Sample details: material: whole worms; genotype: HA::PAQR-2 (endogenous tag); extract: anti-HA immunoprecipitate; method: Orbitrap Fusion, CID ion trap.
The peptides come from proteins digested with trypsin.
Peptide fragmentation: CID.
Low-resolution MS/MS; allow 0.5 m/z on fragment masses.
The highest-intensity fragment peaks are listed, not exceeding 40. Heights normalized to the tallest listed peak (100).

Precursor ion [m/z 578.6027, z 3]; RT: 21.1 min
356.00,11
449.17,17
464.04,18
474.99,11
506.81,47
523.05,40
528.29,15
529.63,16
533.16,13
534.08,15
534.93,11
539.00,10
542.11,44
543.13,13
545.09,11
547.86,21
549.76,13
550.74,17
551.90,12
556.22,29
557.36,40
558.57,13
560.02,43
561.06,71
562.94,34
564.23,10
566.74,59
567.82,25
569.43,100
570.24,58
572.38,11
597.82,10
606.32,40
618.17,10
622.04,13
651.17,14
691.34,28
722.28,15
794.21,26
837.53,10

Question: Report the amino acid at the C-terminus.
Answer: K, lysine.

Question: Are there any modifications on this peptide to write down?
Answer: Yes, record oxidation on M15.

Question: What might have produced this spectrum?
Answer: SKHPGDFGADAQGAM(+15.99)TK (0.99)

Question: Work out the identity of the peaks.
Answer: {"b9^2 or y4-17": 449.17, "b10^2": 506.81, "y5": 523.05, "b11^2": 542.11, "b12^2": 606.32, "b6": 622.04, "y6": 651.17, "y14^2": 691.34, "y7": 722.28, "b16^2": 794.21}

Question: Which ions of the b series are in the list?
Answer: b6, b10, b11, b12 and b16.